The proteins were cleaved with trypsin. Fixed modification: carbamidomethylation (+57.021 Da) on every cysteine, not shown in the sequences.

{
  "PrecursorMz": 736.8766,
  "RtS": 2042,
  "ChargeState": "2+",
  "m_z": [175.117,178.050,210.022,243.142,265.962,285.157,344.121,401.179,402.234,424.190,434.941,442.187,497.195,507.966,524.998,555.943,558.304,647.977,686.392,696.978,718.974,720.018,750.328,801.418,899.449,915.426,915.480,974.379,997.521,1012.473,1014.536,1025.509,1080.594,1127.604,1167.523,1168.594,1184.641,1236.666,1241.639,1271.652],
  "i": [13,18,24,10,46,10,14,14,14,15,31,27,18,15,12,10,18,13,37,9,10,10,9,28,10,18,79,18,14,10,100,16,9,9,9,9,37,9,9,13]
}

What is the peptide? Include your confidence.
- NSSGLVNDNAVNLR (99%)

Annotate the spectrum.
y1 = 175.117; int(NAV) = 285.157; int(NDN) = 344.121; b5-NH3 = 442.187; y6 = 686.392; y7 = 801.418; y8 = 915.480; y9-NH3 = 997.521; y9 = 1014.536; y10 = 1127.604; b12-H2O = 1167.523; y11 = 1184.641; y12 = 1271.652